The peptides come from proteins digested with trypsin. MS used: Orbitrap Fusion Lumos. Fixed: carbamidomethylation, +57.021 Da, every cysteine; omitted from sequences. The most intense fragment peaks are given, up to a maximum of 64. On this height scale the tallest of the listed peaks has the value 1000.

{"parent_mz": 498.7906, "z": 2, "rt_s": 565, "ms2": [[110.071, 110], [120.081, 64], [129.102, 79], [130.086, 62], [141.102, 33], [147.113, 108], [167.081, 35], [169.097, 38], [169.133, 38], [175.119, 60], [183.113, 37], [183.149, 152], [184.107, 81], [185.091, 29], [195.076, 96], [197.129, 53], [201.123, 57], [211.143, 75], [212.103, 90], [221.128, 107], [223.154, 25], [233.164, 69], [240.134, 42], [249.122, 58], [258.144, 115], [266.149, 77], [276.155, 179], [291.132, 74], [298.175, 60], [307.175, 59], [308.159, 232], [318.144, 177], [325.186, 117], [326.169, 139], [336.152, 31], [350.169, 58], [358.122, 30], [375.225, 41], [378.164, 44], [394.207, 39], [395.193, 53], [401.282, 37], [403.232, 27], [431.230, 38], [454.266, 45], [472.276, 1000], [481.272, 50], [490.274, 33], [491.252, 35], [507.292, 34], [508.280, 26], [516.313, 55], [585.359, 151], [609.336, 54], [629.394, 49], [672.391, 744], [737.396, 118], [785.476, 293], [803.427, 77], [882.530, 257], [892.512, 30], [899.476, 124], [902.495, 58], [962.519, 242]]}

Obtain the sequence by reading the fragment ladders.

Precursor (2+) at m/z 498.7906: neutral mass 995.567 Da.

Series: y; read from: C-terminus; start: water plus a proton (19.018):
y1 147.113: +128.095 = K
y2 276.155: +129.042 = E
y3 375.225: +99.070 = V
y4 472.276: +97.051 = P
y5 585.359: +113.083 = L/I
y6 672.391: +87.032 = S
y7 785.476: +113.085 = L/I
y8 882.530: +97.054 = P
What is left from the last y ion to MH+: 114.04 = N

We read the b series from the N-terminus, starting from a proton (1.007):
b2 212.103: +211.096 = a gap consistent with N + P
b3 325.186: +113.083 = L/I

NPLSLPVEK matches; calculated mass 995.565 Da. Telling L from I takes more than these masses.

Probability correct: 99%
Fragment matches: y4 at 472.276, y6 at 672.391, y7 at 785.476, y8 at 882.530, b3-NH3 at 308.159, y2 at 276.155, internal PL-CO at 183.149, y5 at 585.359, internal PVE at 326.169, b3 at 325.186, y2-H2O at 258.144, y1 at 147.113, b2-NH3 at 195.076, b2 at 212.103, a2 at 184.107, y1-H2O at 129.102, internal PL at 211.143, y1-NH3 at 130.086, internal PLS at 298.175, b3-H2O at 307.175, internal LS at 201.123, b4-NH3 at 395.193, internal PV at 197.129, y4-H2O at 454.266, y3 at 375.225, b4-H2O at 394.207, internal PV-CO at 169.133, internal LS-H2O at 183.113, b5-H2O at 507.292, prec-NH3²⁺ at 490.274, b5-NH3 at 508.280